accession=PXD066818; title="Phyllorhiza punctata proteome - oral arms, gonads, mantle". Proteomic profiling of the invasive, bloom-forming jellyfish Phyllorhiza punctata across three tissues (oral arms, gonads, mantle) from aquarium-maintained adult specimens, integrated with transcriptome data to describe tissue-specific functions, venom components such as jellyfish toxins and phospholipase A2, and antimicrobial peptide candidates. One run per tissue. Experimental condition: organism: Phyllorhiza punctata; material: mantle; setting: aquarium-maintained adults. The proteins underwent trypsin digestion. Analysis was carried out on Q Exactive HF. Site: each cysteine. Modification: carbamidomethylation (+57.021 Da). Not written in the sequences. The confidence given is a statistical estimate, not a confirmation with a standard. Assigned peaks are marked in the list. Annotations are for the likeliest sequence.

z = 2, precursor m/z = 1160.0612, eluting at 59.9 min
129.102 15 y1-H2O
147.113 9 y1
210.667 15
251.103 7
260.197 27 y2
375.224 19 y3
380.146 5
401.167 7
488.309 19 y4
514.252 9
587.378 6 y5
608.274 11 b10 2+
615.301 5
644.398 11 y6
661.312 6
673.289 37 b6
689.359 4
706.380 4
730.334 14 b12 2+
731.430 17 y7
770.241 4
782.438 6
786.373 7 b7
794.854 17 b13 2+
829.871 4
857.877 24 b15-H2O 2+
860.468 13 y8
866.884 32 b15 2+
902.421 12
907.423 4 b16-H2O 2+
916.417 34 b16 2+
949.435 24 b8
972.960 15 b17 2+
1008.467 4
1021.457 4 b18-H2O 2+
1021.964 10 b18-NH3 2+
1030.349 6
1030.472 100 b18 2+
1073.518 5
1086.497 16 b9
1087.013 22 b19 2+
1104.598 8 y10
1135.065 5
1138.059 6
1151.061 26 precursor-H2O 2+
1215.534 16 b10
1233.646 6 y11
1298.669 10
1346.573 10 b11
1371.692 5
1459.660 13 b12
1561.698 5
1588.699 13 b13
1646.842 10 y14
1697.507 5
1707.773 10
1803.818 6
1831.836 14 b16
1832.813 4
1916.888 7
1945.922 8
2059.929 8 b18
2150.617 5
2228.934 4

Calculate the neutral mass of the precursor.
2318.108 Da, which is the difference m/z − 1.00728 multiplied by 2.

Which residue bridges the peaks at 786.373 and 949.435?
The gap is 163.062, which matches tyrosine (Y), residue mass 163.063.

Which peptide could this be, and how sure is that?
TREGNDLYHEMIESGVIDLK
Estimated confidence: 90%

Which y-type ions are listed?
y1, y2, y3, y4, y5, y6, y7, y8, y10, y11 and y14.